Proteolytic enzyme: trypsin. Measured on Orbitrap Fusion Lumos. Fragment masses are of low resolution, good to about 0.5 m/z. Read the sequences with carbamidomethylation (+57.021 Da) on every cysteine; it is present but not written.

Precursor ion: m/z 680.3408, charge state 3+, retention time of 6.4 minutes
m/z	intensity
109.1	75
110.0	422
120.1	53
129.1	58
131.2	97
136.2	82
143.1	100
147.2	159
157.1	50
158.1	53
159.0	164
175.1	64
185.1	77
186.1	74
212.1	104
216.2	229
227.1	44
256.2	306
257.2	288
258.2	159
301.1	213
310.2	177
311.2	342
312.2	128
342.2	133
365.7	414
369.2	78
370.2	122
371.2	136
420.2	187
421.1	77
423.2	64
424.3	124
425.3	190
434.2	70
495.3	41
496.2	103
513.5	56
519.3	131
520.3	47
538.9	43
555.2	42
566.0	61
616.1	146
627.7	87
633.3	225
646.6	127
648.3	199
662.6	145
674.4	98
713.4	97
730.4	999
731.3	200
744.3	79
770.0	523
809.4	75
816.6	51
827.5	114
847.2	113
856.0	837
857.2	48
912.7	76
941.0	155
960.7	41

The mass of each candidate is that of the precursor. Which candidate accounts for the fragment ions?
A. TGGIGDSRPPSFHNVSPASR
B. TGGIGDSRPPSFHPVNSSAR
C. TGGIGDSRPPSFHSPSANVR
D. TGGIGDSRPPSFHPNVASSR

Choice D, TGGIGDSRPPSFHPNVASSR.

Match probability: 99%
Assigned peaks:
ion	m/z
Imm-H	110.0
Imm-F	120.1
y1-H2O	157.1
y1-NH3	158.1
b2	159.0
y1	175.1
b3	216.2
a4	301.1
b4-H2O	311.2
y7++	365.7
y4	420.2
y8++	434.2
y5	519.3
y5 isotope	520.3
y18+++	627.7
y6	633.3
y12++	648.3
p-H2O+++	674.4
y7-NH3	713.4
y7	730.4
y7 isotope	731.3
b8	744.3
y14++	770.0
y15++	827.5
y16++	856.0
y17++	912.7
y18++	941.0